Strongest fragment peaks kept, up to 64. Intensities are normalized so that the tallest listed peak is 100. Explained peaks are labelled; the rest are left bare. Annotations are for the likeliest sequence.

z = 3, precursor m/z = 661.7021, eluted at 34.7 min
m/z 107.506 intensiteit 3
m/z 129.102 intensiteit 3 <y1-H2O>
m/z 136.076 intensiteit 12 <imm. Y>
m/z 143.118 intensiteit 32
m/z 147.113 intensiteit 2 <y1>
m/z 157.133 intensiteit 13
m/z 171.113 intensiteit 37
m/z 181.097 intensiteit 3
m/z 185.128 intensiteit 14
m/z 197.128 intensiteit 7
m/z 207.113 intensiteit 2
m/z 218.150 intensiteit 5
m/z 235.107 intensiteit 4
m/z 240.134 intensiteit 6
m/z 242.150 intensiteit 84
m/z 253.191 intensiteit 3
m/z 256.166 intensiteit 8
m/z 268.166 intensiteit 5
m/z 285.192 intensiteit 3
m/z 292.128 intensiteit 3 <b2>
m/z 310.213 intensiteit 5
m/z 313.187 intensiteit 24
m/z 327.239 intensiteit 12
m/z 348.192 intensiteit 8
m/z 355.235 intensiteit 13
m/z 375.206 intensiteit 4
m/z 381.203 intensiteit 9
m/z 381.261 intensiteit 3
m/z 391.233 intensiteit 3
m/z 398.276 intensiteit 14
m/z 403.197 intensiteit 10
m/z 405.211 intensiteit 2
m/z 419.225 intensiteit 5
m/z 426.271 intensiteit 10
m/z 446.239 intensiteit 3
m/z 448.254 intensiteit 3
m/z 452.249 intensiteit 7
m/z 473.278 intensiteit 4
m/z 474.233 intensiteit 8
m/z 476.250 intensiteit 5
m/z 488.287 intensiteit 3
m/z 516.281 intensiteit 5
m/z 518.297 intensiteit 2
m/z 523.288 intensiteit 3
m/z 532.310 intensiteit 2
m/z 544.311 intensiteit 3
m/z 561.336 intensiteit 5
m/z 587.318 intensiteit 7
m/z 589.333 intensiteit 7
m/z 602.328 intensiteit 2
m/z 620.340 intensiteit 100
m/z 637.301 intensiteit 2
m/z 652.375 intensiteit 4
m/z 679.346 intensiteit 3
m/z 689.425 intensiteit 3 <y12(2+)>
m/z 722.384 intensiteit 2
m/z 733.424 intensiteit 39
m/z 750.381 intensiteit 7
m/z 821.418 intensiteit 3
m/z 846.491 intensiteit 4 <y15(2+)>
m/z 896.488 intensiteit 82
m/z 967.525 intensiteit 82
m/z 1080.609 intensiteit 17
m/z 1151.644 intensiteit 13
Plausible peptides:
* YQEANPEHLISLLKTVK - about even
Measured neutral mass: 1982.084 Da
Probably mixed in: GIALAYLPAAYAK [z=2] - 171.11 [b2]; 218.15 [y2]; 242.15 [b3]; 355.24 [b4]; 426.27 [b5]; 452.25 [y4]; 523.29 [y5]; 589.33 [b6]; 620.34 [y6]; 733.42 [y7]; 896.49 [y8]; 967.53 [y9]; 1080.61 [y10]; 1151.64 [y11]

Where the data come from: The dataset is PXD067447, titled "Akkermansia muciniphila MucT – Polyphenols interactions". The sample material stems from Akkermansia muciniphila ATCC BAA-835. Sample conditions: strain: MucT (ATCC BAA-835); material: cells; medium: basal medium; treatment: vehicle control; time: 21 h. The protease used was trypsin. Spectra were acquired by HCD fragmentation; the instrument was Orbitrap Exploris 480.